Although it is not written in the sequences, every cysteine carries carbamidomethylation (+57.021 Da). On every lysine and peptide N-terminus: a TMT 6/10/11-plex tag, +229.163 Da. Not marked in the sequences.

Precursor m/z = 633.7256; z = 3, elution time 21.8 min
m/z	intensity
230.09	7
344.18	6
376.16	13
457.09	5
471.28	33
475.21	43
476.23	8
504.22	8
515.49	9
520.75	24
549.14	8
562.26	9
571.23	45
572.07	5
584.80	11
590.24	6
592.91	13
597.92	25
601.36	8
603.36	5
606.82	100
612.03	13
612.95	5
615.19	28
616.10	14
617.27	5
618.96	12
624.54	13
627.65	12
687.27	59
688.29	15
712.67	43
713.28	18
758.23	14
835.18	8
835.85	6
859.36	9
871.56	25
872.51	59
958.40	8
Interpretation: GPKAEVTAPDVK (confident)
Modified residues: only the fixed ones
Monoisotopic mass: 1898.1445 Da
Backbone bonds with an ion: 7 of 11
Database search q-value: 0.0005
Source protein: Protein AHNAK2 (AHNAK2, Q8IVF2)
Species: Homo sapiens
Precursor neutral mass: 1898.155 Da
Stretches of unproven order: G1-E5
Peak identities:
344.18,y4^2
376.16,y1
471.28,b5^2
475.21,y2
476.23,y2 13C
520.75,b6^2
562.26,b7-H2O^2
571.23,b7^2
590.24,y3
597.92,b8-H2O^2
606.82,b8^2
627.65,precursor-H2O^3
687.27,y4
688.29,y4 13C
712.67,b10^2
758.23,y5 or y10^2
859.36,y6
958.40,y7

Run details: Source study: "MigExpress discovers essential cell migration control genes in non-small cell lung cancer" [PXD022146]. This sample is of Homo sapiens origin. Proteomes of 54 non-small cell lung cancer cell lines, classed by measured migration speed, were profiled to find genes whose expression differs between fast- and slow-migrating cells. Cell lines were multiplexed with TMT10plex together with a pooled reference, and each plex was fractionated before LC-MS. Sample details: material: cultured cells (cell lysate); medium: RPMI with 10% FBS. The protease here was trypsin. Fragment spectra were generated by CID and measured on Orbitrap Fusion Lumos. The fragment scans are low resolution (about ±0.5 m/z).